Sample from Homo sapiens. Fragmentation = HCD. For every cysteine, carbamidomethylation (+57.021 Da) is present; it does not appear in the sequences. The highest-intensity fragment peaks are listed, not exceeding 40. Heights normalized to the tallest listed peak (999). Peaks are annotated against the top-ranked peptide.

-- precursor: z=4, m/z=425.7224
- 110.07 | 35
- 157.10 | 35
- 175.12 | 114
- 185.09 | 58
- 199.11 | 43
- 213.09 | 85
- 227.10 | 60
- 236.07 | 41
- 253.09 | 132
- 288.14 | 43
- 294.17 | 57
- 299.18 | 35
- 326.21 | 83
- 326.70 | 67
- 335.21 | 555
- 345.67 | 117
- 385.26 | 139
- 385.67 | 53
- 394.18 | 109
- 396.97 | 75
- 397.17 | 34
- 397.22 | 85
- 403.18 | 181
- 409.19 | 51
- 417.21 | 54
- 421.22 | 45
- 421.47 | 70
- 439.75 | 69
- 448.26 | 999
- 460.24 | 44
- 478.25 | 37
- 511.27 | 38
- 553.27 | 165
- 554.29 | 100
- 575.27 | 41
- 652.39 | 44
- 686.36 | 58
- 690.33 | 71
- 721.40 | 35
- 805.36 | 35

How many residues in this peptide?
14 residues long.

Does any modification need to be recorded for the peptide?
Yes, this peptide has deamidation on N1.

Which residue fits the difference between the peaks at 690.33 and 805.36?
Gap of 115.03 observed, consistent with residue mass 115.03 for aspartate (D).

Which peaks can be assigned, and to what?
175.12 is y1; 385.26 is y3; 335.21 is y5++; 448.26 is y7++; 299.18 is y7+++; 396.97 is y13++++; 253.09 is b2; 409.19 is b3; 690.33 is b6; 345.67 is b6++; 805.36 is b7; 403.18 is b7++; 652.39 is y5-NH3; 326.70 is y5-NH3++; 439.75 is y7-NH3++; 236.07 is b2-NH3; 575.27 is b5-H2O; 288.14 is b5-H2O++; 394.18 is b7-H2O++; 421.22 is precursor-H2O++++; 421.47 is precursor-NH3++++; 157.10 is int(PS-CO); 185.09 is int(PS); 199.11 is int(PE-CO); 213.09 is int(PD); 227.10 is int(PE); 294.17 is int(HR); 397.17 is int(PSPD); 478.25 is int(HRPS); 511.27 is int(PEQR); 721.40 is int(PEQRPL); 110.07 is immonium H; 397.22 is y13++++ M+1

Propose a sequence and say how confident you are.
#1 N[+0.9840]HRPSPDPEQRPLR: 99%